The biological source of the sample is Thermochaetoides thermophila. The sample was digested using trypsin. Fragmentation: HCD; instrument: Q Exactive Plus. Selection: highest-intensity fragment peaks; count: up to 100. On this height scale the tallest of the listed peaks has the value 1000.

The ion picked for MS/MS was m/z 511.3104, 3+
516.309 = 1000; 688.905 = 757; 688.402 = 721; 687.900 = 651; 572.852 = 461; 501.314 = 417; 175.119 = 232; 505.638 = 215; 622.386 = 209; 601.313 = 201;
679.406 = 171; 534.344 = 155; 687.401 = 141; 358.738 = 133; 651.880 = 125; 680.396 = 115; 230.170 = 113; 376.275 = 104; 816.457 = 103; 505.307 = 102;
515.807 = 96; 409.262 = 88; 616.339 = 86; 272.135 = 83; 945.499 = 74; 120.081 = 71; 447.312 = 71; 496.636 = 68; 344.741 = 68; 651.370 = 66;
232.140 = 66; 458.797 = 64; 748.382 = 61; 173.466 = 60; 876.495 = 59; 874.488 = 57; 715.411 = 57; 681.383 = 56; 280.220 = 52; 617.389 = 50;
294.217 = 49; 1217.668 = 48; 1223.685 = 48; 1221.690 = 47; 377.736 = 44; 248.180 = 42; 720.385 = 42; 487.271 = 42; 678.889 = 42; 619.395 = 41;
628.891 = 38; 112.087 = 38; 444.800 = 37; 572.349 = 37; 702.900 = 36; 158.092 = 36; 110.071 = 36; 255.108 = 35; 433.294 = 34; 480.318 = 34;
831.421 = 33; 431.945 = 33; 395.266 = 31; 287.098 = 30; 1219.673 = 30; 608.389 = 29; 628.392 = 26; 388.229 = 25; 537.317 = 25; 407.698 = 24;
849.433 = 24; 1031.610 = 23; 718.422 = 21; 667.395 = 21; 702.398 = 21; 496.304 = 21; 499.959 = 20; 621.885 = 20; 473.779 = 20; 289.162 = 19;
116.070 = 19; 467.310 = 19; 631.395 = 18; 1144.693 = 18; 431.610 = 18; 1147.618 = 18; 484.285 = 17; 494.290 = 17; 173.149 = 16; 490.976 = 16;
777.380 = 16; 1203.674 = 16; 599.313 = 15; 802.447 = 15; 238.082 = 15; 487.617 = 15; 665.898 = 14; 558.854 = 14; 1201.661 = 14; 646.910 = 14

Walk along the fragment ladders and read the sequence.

A neutral mass of 1530.909 Da follows from the precursor at m/z 511.3104 with charge 3+.

y series, read from the C-terminus, beginning at water plus a proton (19.018):
y1 175.119: +156.101 = R
y2 289.162: +114.043 = N
y3 388.229: +99.067 = V
y4 501.314: +113.085 = L/I
y5 616.339: +115.025 = D
y6 715.411: +99.072 = V
y7 816.457: +101.046 = T
y8 945.499: +129.042 = E
Taking the last y ion from MH+ leaves 586.42 = K(+229.16) with the terminal +229.16

b series, read from the N-terminus, starting from a proton (1.007):
b? 1031.610: +1030.603 = a stretch that the mass alone does not identify
b? 1144.693: +113.083 = L/I
From the final b ion to the full peptide (MH+, water subtracted): 369.21 = a stretch that the mass alone does not identify

Spectrum assigned to (tmt)-K(tmt)ETVDLVNR (calc. 1530.914 Da). The steps do not tell L from I, so the letters chosen there are not shown by the ladders.

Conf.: firm
Peak identities: 112.087 immonium R-NH3, 158.092 y1-NH3, 175.119 y1, 230.170 whole tag, 272.135 y2-NH3, 289.162 y2, 294.217 b1²⁺, 358.738 b2²⁺, 388.229 y3, 409.262 b3²⁺, 458.797 b4²⁺, 484.285 y4-NH3, 501.314 y4, 505.307 precursor-H2O³⁺, 505.638 precursor-NH3³⁺, 516.309 b5²⁺, 572.852 b6²⁺, 599.313 y5-NH3, 616.339 y5, 622.386 b7²⁺, 679.406 b8²⁺, 715.411 y6, 816.457 y7, 945.499 y8, 1031.610 b5, 1144.693 b6